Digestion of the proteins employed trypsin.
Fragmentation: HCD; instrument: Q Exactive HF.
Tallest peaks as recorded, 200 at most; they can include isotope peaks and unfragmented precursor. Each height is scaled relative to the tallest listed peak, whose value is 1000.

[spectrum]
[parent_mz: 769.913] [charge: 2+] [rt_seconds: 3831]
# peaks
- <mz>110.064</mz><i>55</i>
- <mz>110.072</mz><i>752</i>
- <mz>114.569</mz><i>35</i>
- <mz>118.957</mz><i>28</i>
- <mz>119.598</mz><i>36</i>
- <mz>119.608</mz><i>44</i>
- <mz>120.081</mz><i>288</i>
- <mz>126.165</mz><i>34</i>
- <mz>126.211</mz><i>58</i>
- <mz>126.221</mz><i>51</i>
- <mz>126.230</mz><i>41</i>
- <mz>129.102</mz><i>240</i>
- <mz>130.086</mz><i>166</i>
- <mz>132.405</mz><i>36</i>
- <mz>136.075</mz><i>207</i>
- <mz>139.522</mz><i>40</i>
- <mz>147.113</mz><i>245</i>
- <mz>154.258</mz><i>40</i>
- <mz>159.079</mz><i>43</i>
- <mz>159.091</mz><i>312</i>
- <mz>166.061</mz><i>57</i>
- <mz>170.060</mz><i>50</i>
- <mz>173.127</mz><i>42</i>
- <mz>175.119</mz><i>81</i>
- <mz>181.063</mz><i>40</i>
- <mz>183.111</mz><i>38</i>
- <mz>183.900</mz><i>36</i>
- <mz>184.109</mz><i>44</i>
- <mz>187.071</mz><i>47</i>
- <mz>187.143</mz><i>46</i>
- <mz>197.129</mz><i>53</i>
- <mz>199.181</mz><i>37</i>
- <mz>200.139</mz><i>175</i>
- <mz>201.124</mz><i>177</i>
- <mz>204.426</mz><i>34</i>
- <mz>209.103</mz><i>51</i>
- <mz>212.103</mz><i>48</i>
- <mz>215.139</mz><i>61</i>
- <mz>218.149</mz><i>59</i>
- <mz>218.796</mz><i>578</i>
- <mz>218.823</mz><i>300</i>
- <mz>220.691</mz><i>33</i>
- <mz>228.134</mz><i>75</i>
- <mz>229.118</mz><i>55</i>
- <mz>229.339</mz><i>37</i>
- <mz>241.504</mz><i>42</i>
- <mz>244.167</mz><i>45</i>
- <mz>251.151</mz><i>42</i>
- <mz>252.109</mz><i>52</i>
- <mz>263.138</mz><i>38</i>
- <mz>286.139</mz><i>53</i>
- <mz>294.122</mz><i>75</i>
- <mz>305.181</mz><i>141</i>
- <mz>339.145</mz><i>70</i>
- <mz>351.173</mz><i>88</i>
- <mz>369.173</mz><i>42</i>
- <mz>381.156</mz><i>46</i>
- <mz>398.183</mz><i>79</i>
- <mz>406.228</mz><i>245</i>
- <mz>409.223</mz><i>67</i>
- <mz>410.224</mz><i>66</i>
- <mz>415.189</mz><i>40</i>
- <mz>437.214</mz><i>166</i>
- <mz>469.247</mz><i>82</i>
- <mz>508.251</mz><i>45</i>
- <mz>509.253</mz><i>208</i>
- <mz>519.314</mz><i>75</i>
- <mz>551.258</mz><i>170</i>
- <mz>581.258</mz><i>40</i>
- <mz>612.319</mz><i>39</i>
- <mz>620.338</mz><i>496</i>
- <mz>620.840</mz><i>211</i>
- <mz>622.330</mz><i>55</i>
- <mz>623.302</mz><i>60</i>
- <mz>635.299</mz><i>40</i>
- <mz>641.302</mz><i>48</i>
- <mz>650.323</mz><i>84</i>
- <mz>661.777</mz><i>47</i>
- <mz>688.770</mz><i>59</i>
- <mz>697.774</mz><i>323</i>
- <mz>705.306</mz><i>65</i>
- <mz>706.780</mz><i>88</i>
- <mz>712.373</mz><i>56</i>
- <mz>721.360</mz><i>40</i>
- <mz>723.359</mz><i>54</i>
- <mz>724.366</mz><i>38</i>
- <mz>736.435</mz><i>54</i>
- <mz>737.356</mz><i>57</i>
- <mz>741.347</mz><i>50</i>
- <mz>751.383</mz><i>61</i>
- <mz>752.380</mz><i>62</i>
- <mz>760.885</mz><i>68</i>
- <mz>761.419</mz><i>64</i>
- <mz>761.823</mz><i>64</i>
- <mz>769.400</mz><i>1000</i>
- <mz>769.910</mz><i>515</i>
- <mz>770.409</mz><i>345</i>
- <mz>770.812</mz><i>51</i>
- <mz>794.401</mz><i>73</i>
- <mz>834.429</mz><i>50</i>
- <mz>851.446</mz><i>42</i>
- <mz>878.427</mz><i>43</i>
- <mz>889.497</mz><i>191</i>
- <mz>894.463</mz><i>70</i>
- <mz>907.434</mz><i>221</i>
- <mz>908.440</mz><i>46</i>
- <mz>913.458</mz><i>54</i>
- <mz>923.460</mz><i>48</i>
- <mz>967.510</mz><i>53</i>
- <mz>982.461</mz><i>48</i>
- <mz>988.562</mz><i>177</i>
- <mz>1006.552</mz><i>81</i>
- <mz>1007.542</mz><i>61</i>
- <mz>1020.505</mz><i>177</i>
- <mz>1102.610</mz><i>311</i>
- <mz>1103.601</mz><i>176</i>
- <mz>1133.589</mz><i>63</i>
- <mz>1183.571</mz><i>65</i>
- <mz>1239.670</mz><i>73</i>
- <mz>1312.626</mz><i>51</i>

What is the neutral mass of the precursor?
1537.811 Da, found by subtracting 1.00728 from the m/z and multiplying the difference by 2.

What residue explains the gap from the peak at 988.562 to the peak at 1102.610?
The distance between the peaks is 114.048, which fits the residue mass of asparagine (N), 114.043.

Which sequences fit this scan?
DAIHNVQELITSAK
Probability: 99%

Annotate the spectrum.
| m/z | ion |
|---|---|
| 110.072 | Imm-H |
| 129.102 | y1-H2O |
| 130.086 | y1-NH3 |
| 147.113 | y1 |
| 159.079 | a2 |
| 187.071 | b2 |
| 200.139 | y2-H2O |
| 201.124 | y2-NH3 |
| 218.149 | y2 |
| 305.181 | y3 |
| 406.228 | y4 |
| 437.214 | b4 |
| 519.314 | y5 |
| 551.258 | b5 |
| 620.338 | y11^2 |
| 620.840 | y11^2 M+1 |
| 622.330 | a6 |
| 650.323 | b6 |
| 769.910 | p^2 |
| 770.409 | p^2 M+1 |
| 889.497 | y8 |
| 907.434 | b8 |
| 908.440 | b8 M+1 |
| 988.562 | y9 |
| 1020.505 | b9 |
| 1102.610 | y10 |
| 1133.589 | b10 |
| 1239.670 | y11 |

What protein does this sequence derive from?
Transport and Golgi organization protein 1 (Tango1, Q9VMA7), residues 1061 to 1074.

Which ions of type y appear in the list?
y1, y2, y3, y4, y5, y8, y9, y10 and y11.

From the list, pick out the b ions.
b2, b4, b5, b6, b8, b9 and b10.